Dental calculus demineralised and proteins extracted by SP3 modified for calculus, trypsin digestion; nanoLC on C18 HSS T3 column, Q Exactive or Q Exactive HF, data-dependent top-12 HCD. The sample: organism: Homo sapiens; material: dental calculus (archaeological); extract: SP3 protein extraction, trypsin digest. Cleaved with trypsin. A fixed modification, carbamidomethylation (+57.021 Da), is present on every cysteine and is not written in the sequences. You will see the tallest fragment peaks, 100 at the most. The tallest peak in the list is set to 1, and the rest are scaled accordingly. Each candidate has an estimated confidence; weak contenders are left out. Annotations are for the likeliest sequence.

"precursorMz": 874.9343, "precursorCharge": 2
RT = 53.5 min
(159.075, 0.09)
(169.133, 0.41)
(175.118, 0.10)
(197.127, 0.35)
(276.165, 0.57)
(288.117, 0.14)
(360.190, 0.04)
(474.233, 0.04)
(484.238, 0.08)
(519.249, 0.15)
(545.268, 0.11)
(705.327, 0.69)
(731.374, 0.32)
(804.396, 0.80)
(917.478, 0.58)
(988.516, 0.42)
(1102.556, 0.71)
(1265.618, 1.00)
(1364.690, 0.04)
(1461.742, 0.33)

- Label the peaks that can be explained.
  175.12: y1 +R, 276.17: y2 +T, 519.25: y4 +QD, 705.33: y5 +W, 804.40: y6 +V, 917.48: y7 +I, 988.52: y8 +A, 1102.56: y9 +N, 1265.62: y10 +Y, 1364.69: y11 +V, 1461.74: y12 +P, 731.37: y12 2+, 159.08: b2 +TG, 288.12: b3 +E, 484.24: b5 +PV, 169.13: int PV-CO, 197.13: int PV, 360.19: int PVY, 474.23: int PVYN, 545.27: int PVYNA

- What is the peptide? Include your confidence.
  TGEPVYNAIVWQDTR (0.99)

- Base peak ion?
  The peak at m/z 1265.618 is the ion y10, which here means the last 10 residues (YNAIVWQDTR), charge 1+.